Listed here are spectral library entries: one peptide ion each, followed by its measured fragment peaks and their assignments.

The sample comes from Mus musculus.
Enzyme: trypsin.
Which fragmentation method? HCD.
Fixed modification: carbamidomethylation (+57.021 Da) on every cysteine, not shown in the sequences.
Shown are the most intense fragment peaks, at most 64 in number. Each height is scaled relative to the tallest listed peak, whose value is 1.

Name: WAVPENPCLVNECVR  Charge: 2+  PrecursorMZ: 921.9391
[101.071,0.03];
[110.071,0.03];
[120.080,0.06];
[126.055,0.03];
[127.394,0.04];
[127.505,0.03];
[129.102,0.07];
[130.065,0.09];
[133.043,0.03] C(cam) immonium;
[136.075,0.03];
[138.054,0.10];
[147.112,0.05];
[158.096,0.04];
[159.091,0.08] W immonium;
[165.187,0.03];
[165.299,0.03];
[168.065,0.04];
[169.133,0.03];
[175.118,0.12] y1+;
[199.107,0.14] internal-PE-CO;
[204.086,0.04];
[213.086,0.02];
[213.102,0.03];
[226.118,0.02];
[227.102,0.33] internal-PE;
[230.128,0.25] a2+;
[241.096,0.06];
[244.092,0.03] internal-EN;
[258.090,0.03] internal-PC;
[258.123,1.00] b2+;
[312.169,0.05];
[313.150,0.04];
[341.144,0.48] internal-PEN;
[357.191,0.12] b3+;
[371.174,0.03] internal-PCL;
[434.217,0.05] y3+;
[440.211,0.02] internal-VPEN;
[525.245,0.03] y8++;
[563.258,0.04] y4+;
[573.771,0.17] y9++;
[598.228,0.03] internal-PENPC;
[613.767,0.04];
[630.792,0.07] y10++;
[677.301,0.21] y5+;
[683.317,0.02];
[711.310,0.04] internal-PENPCL;
[734.834,0.02] y12-H2O++;
[735.327,0.07] y12-NH3++;
[743.840,0.29] y12++;
[776.369,0.20] y6+;
[793.375,0.07] y13++;
[810.382,0.04];
[889.456,0.11] y7+;
[1049.482,0.09] y8+;
[1129.511,0.03] y9-NH3+;
[1146.535,0.94] y9+;
[1243.546,0.02] y10-NH3+;
[1260.579,0.26] y10+;
[1389.618,0.08] y11+;
[1400.589,0.09];
[1469.645,0.02] y12-NH3+;
[1470.649,0.03] y12-NH3+ iso1;
[1486.673,0.78] y12+;
[1585.741,0.03] y13+
P(correct): 99%

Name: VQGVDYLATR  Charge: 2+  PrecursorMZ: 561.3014
[101.071,0.06] Q immonium;
[102.055,0.05];
[110.071,0.59];
[113.071,0.04];
[117.102,0.29];
[120.081,0.38];
[123.081,0.04];
[127.087,0.05];
[129.102,0.44];
[130.087,0.10];
[131.082,0.10];
[133.043,0.05];
[136.076,0.05] Y immonium;
[141.066,0.04];
[143.118,0.05];
[147.113,0.14];
[157.097,0.10];
[159.077,0.10];
[159.113,0.04];
[168.102,0.04];
[171.113,0.04];
[173.129,0.14];
[175.119,0.15] y1+;
[186.088,0.04];
[191.118,0.05];
[194.082,0.05];
[201.124,0.09];
[211.108,0.14] b2-NH3+;
[228.135,0.26] b2+;
[232.112,0.05];
[240.135,0.05];
[267.109,0.04];
[285.156,0.13] b3+;
[288.135,0.05];
[300.092,0.04];
[319.162,0.04];
[347.205,0.09] y3+;
[355.665,0.04];
[369.663,0.10];
[383.157,0.05];
[422.171,0.04];
[424.171,0.05];
[454.716,0.13];
[455.217,0.16];
[460.289,0.10] y4+;
[472.217,0.10];
[497.261,0.06];
[497.762,0.07];
[502.763,0.15] y9-H2O++;
[511.258,0.05];
[511.758,0.05];
[596.813,0.06];
[601.259,0.13];
[603.311,0.04];
[623.352,0.30] y5+;
[738.320,0.08];
[738.380,0.30] y6+;
[837.449,0.09] y7+;
[888.390,0.09];
[894.470,1.00] y8+;
[951.511,0.04];
[1005.502,0.15] y9-NH3+;
[1007.437,0.05];
[1022.529,0.04] y9+
P(correct): 99%